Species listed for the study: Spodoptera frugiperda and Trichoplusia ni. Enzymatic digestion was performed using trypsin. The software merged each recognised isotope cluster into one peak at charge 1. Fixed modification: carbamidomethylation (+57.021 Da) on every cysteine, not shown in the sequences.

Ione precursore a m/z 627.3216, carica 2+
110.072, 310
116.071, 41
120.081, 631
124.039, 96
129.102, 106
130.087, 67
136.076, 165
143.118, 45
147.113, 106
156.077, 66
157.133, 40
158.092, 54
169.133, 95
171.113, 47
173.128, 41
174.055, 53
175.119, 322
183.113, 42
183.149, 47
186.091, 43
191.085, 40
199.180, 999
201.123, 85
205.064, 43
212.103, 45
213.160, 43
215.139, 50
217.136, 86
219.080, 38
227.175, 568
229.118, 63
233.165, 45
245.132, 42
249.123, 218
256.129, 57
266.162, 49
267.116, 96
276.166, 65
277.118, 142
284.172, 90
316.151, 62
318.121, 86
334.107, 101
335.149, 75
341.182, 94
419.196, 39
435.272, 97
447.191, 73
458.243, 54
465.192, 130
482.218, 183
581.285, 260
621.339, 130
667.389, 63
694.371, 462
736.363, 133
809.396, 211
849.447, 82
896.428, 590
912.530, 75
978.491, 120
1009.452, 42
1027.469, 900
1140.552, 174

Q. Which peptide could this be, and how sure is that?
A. ILMSDIVFCR (99%)

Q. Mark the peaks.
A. 120.081 [immonium F] | 158.092 [y1-NH3] | 175.119 [y1] | 191.085 [int(MS-CO)] | 199.180 [a2] | 201.123 [int(DI-CO)] | 213.160 [int(IV)] | 217.136 [int(LM-CO)] | 219.080 [int(MS)] | 227.175 [b2] | 229.118 [int(DI)] | 245.132 [int(LM)] | 316.151 [int(SDI)] | 318.121 [y2-NH3] | 334.107 [int(MSD)] | 335.149 [y2] | 447.191 [int(LMSD)] | 465.192 [y3-NH3] | 482.218 [y3] | 581.285 [y4] | 694.371 [y5] | 809.396 [y6] | 896.428 [y7] | 1009.452 [y8-H2O] | 1027.469 [y8] | 1140.552 [y9]

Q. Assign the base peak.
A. Identity of m/z 199.180: a2 - the first 2 residues (IL), charge 1+, minus CO.